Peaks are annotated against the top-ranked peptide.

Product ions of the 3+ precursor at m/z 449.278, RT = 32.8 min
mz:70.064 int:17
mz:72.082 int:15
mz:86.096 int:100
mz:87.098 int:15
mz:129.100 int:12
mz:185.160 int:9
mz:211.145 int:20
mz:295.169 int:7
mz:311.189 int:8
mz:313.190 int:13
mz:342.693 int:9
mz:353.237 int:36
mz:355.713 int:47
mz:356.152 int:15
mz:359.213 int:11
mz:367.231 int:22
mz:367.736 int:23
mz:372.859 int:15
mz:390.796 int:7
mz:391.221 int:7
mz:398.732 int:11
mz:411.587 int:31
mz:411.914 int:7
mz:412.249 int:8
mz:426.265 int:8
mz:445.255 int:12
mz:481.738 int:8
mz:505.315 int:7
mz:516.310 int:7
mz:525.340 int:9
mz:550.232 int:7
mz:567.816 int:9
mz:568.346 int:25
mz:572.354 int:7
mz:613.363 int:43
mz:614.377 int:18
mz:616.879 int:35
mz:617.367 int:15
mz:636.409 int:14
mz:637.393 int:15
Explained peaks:
516.310  y5+
613.363  y6+ +P
355.713  y7++ +P
412.249  y8++ +L
568.346  y11++ +SKP
616.879  y12++ +P
211.145  b2+ +LP
426.265  b4+ +SK
636.409  b6+ +PL
367.231  b7++ +P
505.315  b5-H2O+
70.064  imm(P)
72.082  imm(V)
86.096  imm(L/I)
87.098  imm(L/I) iso1
Leading candidate: LPSKPLPPAQAVK
Reliability: secure, 99%
Mods: none
Bond coverage: 7 of 12
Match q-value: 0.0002
Protein: Hyaluronan/mRNA-binding protein domain-containing protein (L484_024026, W9RPW5)
Precursor neutral mass: 1344.812 Da

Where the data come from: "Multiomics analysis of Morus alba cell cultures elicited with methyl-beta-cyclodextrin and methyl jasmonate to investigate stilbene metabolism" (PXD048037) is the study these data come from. Organism: Morus alba. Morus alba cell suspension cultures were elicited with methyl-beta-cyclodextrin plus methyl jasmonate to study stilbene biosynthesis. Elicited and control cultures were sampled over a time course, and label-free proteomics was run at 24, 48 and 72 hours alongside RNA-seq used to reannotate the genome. Experimental condition: material: suspension culture cells; extract: total protein, phenol extraction, tryptic digest; time: 72 h. Enzyme used for proteolysis: trypsin. Spectra were recorded on 6550 iFunnel Q-TOF LC/MS using CID fragmentation.